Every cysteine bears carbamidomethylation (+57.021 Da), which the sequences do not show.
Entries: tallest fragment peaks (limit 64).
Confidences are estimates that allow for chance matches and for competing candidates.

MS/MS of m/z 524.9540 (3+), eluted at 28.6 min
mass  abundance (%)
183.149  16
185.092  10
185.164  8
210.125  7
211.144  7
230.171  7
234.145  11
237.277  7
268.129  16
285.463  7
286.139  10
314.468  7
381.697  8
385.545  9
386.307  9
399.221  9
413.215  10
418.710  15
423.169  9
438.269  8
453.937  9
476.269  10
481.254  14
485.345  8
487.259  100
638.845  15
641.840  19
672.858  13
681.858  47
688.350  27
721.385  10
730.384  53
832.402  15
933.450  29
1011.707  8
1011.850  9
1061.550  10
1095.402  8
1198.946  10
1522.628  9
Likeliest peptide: IPSTIKTGSPDELSK
Confidence: very high, 99%
Molecular formula: C68H117N17O25
Calculated mass: 1571.8407 Da
Taxon: Chaetomium thermophilum
Observed mass: 1571.840 Da
Identified fragments: 487.259: y14+++; 730.384: y14++; 681.858: y13++; 933.450: y9+; 688.350: y6+; 268.129: internal PST-H2O; 183.149: a2+; 832.402: y8+; 672.858: y13-H2O++; 234.145: y2+; 185.092: internal PS; 476.269: y4+; 1061.550: y10+; 721.385: y14-H2O++; 286.139: internal PST; 399.221: b4+; 211.144: b2+

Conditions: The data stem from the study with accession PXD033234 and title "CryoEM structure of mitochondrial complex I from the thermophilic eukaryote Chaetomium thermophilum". Taxon: Thermochaetoides thermophila. The sample: material: purified mitochondrial complex I. Digestion: trypsin. The measurements used Orbitrap Fusion Lumos as the mass spectrometer and HCD for fragmentation.